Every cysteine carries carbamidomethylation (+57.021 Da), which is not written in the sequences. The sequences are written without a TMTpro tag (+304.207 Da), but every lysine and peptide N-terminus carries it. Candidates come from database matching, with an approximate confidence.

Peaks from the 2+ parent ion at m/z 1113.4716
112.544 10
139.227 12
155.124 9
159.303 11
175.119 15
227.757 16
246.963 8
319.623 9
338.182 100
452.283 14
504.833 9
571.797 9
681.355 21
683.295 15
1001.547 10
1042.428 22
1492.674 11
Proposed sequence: FNDSEGDDTEETEDYR
Estimated probability: 90%
Mods: only the fixed ones; Formula: C85[13C]7H133N21[15N]2O41; Monoisotopic mass: 2224.9205 Da; Error: +3.7 ppm; Intensity explained: 62%; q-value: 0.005; Source protein: Bcl-2-associated transcription factor 1 (BCLAF1, Q9NYF8); Residues: 394-409; Taxon: Homo sapiens; Precursor neutral mass: 2224.929 Da; Order taken from the database: N2-D3, S4-D8, T9-E11, T12-D14
Annotated peaks: 175.12 y1, 338.18 y2, 683.30 y5, 1042.43 y8, 452.28 b1, 681.36 b3

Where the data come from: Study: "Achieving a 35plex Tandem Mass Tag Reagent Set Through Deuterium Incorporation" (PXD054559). In terms of species, the sample is from Homo sapiens. Conditions of this sample: material: cells. The peptides come from proteins digested with trypsin. Precursors were fragmented using HCD.